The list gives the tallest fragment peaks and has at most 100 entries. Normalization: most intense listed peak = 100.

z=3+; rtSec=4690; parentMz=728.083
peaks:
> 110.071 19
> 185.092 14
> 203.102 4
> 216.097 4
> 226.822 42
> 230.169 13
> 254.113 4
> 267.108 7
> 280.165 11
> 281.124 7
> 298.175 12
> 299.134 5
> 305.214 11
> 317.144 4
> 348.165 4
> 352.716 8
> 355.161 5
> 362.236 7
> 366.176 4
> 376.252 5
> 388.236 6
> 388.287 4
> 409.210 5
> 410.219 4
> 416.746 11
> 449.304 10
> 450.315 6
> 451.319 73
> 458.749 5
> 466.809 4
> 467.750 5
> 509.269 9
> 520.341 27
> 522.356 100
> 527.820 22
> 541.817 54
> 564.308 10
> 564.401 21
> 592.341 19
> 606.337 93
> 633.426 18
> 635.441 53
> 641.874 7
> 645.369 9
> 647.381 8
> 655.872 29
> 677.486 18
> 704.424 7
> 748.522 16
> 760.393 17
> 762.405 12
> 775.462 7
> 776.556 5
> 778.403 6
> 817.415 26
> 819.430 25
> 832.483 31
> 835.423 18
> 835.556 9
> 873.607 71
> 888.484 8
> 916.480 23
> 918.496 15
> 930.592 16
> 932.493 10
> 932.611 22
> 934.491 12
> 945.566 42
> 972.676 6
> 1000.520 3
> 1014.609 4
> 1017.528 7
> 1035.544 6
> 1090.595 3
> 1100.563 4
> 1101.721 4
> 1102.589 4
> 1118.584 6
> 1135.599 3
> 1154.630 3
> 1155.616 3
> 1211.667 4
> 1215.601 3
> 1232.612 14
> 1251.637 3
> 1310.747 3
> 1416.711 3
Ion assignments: 451.319 is y1 +K[TMTpro], 522.356 is y2 +A, 635.441 is y3 +I, 748.522 is y4 +L, 835.556 is y5 +S, 932.611 is y6 +P, 466.809 is y6 2+, 362.236 is b1 +[TMTpro]-G, 564.308 is b2 +W[Oxidation], 778.403 is b4 +VD, 835.423 is b5 +G, 934.491 is b6 +V, 1035.544 is b7 +T, 645.369 is b3-H2O, 760.393 is b4-H2O, 817.415 is b5-H2O, 916.480 is b6-H2O, 1017.528 is b7-H2O, 1118.584 is b8-H2O, 1232.612 is b9-H2O, 1416.711 is b11-H2O, 280.165 is int(PSL-H2O), 281.124 is int(NPS-H2O), 298.175 is int(PSL), 299.134 is int(NPS), 317.144 is int(TTN), 305.214 is cleaved tag
Likeliest peptide: [TMTpro]-GW[Oxidation]VDGVTTNPSLIAK[TMTpro] (70%)
Neutral mass: 2181.227 Da

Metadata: Proteolysis: trypsin. For these measurements the instrument was Orbitrap Fusion Lumos.